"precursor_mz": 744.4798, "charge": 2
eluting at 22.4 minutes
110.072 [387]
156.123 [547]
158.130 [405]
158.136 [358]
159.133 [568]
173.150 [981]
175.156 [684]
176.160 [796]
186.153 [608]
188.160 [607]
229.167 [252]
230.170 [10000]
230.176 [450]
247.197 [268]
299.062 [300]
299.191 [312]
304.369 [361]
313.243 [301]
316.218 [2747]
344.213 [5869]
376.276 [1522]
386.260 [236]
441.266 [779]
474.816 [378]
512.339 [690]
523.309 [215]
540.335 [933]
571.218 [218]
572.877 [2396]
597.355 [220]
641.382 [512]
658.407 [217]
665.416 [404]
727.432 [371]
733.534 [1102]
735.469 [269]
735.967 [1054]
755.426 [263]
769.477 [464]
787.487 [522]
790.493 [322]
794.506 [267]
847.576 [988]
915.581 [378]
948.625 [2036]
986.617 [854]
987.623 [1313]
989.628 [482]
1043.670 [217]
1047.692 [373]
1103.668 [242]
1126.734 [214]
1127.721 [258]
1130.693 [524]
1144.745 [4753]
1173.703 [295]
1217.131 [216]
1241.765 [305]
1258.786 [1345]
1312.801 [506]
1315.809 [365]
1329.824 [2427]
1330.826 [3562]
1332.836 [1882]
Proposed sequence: [+229.1629]-NPVTNK[+229.1629]K[+229.1629] - 0.99
Modified residues: a TMT 6/10/11-plex tag on the N-terminus, a TMT 6/10/11-plex tag on K6 and a TMT 6/10/11-plex tag on K7
Error: +0.7 ppm
Explained intensity: 60%
Backbone bonds with an ion: 6 of 6
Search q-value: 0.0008
Species: Homo sapiens
Residues the ladder does not order: none
Fragment assignments:
376.28 → y1
733.53 → y2
847.58 → y3
948.63 → y4
474.82 → y4^2
1047.69 → y5
1144.75 → y6
572.88 → y6^2
344.21 → b1
441.27 → b2
540.34 → b3
641.38 → b4
755.43 → b5
1126.73 → y6-H2O
1127.72 → y6-NH3
523.31 → b3-NH3
316.22 → a1
512.34 → a3
727.43 → a5
735.47 → precursor-H2O^2
735.97 → precursor-NH3^2
769.48 → internal-PVTNK[+229.1629]
230.17 → cleaved tag

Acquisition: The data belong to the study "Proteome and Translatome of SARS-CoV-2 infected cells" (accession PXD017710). Taxonomy: Homo sapiens. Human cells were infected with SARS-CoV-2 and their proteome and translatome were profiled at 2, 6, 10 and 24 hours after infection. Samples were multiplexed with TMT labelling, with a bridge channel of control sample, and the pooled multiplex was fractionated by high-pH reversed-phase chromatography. Sample details: run type: fraction series; material: cells; fraction: 7. The peptides come from proteins digested with trypsin. Note that the data were acquired on Q Exactive HF with HCD fragmentation.